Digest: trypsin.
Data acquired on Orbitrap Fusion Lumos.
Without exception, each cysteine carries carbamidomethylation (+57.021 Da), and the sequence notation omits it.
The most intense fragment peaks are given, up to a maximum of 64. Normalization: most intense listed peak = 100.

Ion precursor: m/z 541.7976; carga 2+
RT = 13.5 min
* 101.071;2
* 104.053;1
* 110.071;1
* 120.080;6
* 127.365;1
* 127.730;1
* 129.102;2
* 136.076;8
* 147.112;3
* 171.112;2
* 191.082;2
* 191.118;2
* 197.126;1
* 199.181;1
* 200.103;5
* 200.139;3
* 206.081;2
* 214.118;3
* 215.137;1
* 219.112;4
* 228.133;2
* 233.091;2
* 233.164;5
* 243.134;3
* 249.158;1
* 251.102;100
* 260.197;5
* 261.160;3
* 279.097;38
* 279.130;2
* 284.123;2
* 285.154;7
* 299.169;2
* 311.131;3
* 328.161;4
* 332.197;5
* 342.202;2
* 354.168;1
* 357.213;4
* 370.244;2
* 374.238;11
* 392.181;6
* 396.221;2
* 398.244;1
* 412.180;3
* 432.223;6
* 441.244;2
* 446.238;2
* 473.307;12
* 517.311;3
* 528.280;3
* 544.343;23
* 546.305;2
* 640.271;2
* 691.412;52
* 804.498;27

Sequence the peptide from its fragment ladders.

Precursor neutral mass is 1081.581 Da (m/z 541.7976, charge state 2+).

y ladder, starting at 19.018 for water plus a proton, read from the C-terminus:
y1 147.112: +128.094 = K
y2 260.197: +113.085 = L/I
y3 374.238: +114.041 = N
y4 473.307: +99.069 = V
y5 544.343: +71.036 = A
y6 691.412: +147.069 = F
y7 804.498: +113.086 = L/I
From the last y ion to the intact peptide (MH+): 278.09 = possibly D + Y, or F + M, or M + M(+15.99) (order not shown)

The b-ion series, read from the N-terminus, with a start of 1.007 (one proton):
b2 279.097: +278.090 = possibly D + Y, or F + M, or M + M(+15.99) (order not shown)
b3 392.181: +113.084 = L/I

These steps get as far as <278.090>LFAVNLK, leaving the gaps open. L stands for leucine or isoleucine, which have the same mass.

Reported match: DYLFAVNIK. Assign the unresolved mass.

278.090 Da is DY, whose residues add up to 278.090.
Peptide mass: 1081.581 Da (calculated).

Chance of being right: 0.99
Fragment matches: 120.080 (immonium F); 129.102 (y1-18); 136.076 (immonium Y); 147.112 (y1); 171.112 (int AV); 191.118 (int FA-28); 200.139 (int NI-28); 214.118 (int VN); 219.112 (int FA); 228.133 (int NI); 233.164 (int LF-28); 251.102 (a2); 260.197 (y2); 261.160 (int LF); 279.097 (b2); 285.154 (int AVN); 332.197 (int LFA); 357.213 (y3-17); 374.238 (y3); 392.181 (b3); 432.223 (int FAVN); 473.307 (y4); 544.343 (y5); 691.412 (y6); 804.498 (y7)